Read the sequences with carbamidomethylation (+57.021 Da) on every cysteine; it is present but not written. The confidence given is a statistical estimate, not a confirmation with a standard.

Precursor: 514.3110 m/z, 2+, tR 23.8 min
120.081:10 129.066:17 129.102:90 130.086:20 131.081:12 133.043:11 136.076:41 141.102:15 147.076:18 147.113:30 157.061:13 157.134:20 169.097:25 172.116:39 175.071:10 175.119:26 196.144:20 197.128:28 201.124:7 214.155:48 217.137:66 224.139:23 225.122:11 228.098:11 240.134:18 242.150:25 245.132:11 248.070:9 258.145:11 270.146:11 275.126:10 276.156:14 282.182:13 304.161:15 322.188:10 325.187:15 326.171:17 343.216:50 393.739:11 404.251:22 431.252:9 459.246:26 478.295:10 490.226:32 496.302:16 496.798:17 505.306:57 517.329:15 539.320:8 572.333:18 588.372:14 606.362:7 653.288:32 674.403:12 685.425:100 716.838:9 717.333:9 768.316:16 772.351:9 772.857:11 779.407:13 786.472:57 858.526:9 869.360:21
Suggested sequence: QLTPAIKEK (0.99)
Calculated monoisotopic mass: 1026.6073 Da | Share of listed intensity explained: 48% | Bonds covered: 7 of 8 | Specificity: one end was not made by the enzyme | Order not shown by the fragments: Q1-L2
Peak labels: y6 = 685.425, y1-18 = 129.102, y7 = 786.472, precursor-18^2 = 505.306, y6^2 = 343.216, a2 = 214.155, y1 = 147.113, b2 = 242.150, b2-18 = 224.139, y3 = 404.251, y1-17 = 130.086, b3-17 = 326.171, y4 = 517.329, b3-18 = 325.187, y2 = 276.156, y5 = 588.372, int(PAI) = 282.182, b2-17 = 225.122, int(TPA) = 270.146, y2-18 = 258.145, y7^2 = 393.739, int(PAIKE) = 539.320, b6-18 = 606.362

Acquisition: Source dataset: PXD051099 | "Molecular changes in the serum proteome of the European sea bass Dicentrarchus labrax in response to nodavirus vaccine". Sample origin: Dicentrarchus labrax. Sample details: material: blood serum. Protein cleavage by trypsin. The data come from Orbitrap Exploris 480.